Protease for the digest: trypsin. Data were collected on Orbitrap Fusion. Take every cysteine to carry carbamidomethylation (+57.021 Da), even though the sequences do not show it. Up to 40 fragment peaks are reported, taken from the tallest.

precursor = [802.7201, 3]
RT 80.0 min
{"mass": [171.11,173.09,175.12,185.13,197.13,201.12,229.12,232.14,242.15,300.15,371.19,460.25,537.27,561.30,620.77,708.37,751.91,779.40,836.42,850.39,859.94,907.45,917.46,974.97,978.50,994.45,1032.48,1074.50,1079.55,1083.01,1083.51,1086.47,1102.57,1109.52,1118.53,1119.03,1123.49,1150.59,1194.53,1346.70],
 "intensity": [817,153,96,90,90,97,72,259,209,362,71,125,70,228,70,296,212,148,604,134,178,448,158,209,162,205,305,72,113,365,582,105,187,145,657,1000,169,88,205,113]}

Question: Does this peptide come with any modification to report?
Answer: No, nothing to report.

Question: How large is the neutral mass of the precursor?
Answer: It is 2405.138 Da, since (m/z − 1.00728) × 3 gives that value.

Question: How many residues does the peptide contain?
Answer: Number of residues: 24.

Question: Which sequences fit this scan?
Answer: AVATDDDTDRPVATAAGAFTVEGR
Probability correct: 0.99

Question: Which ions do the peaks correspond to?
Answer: y1 (175.12) | y2 (232.14) | y4 (460.25) | y5 (561.30) | y6 (708.37) | y7 (779.40) | y8 (836.42) | y9 (907.45) | y10 (978.50) | y11 (1079.55) | y12 (1150.59) | y14 (1346.70) | y15(2+) (751.91) | y17(2+) (859.94) | y18(2+) (917.46) | y19(2+) (974.97) | y20(2+) (1032.48) | y21(2+) (1083.01) | y22(2+) (1118.53) | b2 (171.11) | b3 (242.15) | y21-NH3(2+) (1074.50) | y22-H2O(2+) (1109.52) | int AT (173.09) | int PV (197.13) | int TV (201.12) | int VE (229.12) | y21(2+) iso1 (1083.51) | y22(2+) iso1 (1119.03)

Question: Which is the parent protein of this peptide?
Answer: Thioesterase family protein (SPO2911, Q5LPD7, Ruegeria pomeroyi), residues 133 to 156.

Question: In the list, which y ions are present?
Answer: y1, y2, y4, y5, y6, y7, y8, y9, y10, y11, y12, y14, y15, y17, y18, y19, y20, y21 and y22.

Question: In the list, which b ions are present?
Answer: b2 and b3.

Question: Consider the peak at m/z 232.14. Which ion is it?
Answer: The peak at m/z 232.14 is assigned to y2, which represents the last 2 residues (GR), charge 1+.